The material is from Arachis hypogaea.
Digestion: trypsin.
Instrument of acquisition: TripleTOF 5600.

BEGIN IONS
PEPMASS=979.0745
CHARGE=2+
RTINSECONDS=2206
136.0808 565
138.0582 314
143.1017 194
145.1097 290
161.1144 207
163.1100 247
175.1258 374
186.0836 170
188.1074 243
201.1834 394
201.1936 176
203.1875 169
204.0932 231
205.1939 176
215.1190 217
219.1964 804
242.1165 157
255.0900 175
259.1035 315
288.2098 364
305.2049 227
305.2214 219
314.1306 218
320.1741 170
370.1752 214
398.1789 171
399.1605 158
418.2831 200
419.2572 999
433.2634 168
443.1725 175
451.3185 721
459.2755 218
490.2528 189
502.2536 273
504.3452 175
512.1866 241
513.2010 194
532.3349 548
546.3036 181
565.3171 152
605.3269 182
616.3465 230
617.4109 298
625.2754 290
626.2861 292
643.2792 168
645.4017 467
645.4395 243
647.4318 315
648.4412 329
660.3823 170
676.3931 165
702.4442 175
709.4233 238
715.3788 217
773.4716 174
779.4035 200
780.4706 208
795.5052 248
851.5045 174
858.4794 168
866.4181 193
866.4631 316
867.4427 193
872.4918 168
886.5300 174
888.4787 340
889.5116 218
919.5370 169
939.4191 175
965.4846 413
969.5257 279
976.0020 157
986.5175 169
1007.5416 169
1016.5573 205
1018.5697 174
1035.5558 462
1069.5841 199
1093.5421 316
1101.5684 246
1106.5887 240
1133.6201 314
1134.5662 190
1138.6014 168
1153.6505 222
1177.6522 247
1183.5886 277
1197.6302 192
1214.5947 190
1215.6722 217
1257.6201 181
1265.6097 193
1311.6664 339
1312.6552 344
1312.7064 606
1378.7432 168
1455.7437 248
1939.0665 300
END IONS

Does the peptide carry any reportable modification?
Yes, specifically an iTRAQ 8-plex tag on the N-terminus and an iTRAQ 8-plex tag on K13.

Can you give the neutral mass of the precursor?
The neutral mass is 1956.134 Da, from (m/z − 1.00728) × 2.

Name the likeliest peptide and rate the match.
(itraq8)-NLLGADFAAELSK(itraq8)
Estimated probability: 99%

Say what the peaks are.
419.2572 b1; 451.3185 y1; 1312.7064 y10; 532.3349 b2; 1177.6522 b9; 780.4706 y4; 504.3452 a2; 702.4442 b4; 773.4716 b5; 851.5045 y5; 1018.5697 b7-NH3

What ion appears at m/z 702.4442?
The identity of the m/z 702.4442 peak is b4: the first 4 residues (NLLG), charge 1+.